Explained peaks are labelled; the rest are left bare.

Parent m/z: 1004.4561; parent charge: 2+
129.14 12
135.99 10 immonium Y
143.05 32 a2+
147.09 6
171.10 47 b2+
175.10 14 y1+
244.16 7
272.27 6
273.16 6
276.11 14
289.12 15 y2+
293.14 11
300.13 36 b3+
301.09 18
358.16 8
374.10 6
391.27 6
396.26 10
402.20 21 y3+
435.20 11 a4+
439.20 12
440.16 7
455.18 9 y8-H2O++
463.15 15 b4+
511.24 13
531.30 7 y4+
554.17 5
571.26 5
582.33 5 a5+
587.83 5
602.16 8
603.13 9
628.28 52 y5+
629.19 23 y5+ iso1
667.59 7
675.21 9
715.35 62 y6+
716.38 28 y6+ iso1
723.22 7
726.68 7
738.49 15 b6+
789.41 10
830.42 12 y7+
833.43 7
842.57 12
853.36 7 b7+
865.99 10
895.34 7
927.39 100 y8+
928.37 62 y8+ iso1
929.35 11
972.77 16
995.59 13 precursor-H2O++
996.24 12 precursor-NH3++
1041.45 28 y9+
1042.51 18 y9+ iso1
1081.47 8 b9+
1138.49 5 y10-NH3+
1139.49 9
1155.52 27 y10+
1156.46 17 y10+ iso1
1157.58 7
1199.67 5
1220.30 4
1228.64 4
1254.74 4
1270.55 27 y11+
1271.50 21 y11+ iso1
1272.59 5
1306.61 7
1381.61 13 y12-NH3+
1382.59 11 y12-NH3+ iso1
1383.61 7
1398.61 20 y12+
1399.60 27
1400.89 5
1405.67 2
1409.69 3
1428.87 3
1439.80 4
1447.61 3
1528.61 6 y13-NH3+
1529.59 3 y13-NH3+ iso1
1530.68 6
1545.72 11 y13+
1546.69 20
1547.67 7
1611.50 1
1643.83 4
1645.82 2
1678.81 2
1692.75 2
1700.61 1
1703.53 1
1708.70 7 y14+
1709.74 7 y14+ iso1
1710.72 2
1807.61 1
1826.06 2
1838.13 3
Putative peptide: AVEYFQDNNPDSPELNR, 99%
Modifications: none | Chemical formula: C86H126N24O32 | Calculated mass: 2006.8970 Da | Error: +0.3 ppm | Share of listed intensity explained: 66% | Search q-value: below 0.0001 | Taxon: Xenopus laevis | Order not fixed by the main ion series: A1-V2

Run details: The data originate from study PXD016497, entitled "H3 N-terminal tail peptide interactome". The sample is from Xenopus laevis. Recorded for this sample: material: egg extract; extract: biotinylated H3.3 N-terminal tail peptide pull-down, streptavidin beads. The peptides result from digestion with trypsin. Measured on Orbitrap Fusion (HCD). Fragment tolerance: 0.5 m/z.